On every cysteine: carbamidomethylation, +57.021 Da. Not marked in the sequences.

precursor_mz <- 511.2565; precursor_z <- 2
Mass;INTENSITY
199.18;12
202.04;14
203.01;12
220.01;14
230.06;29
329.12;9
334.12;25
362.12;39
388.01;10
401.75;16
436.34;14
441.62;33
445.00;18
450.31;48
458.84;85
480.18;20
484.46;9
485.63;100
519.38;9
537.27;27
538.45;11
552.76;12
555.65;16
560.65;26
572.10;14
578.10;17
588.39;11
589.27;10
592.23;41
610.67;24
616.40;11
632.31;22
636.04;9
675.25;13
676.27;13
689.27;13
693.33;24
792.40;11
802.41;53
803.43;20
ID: DNVRFGLNS
Assignment confidence: secure
Close rivals: -
Chemical formula: C43H68N14O15 | Monoisotopic mass: 1020.4989 Da | Share of listed intensity explained: 36% | Source protein: Adenylyl-sulfate kinase (met14, Q9P7G9) | Location: 62-70 | Taxon: Schizosaccharomyces pombe | Measured neutral mass: 1020.498 Da | Order not fixed by the main ion series: D1-N2
Peak labels: a2 or y2-H2O 202.04; y2 220.01; b2 230.06; b3 329.12; b8^2+ 458.84; y5 537.27; y5 isotope 538.45; b5 632.31; b6 689.27; y6 693.33; y7 792.40; b7 802.41; b7 isotope 803.43

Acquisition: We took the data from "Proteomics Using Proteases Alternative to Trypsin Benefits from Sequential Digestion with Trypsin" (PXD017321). Organism(s): Schizosaccharomyces pombe OY26. The peptide ions were fragmented by CID; the mass spectrometer was LTQ Orbitrap Elite. The fragment scans are low resolution (about ±0.5 m/z).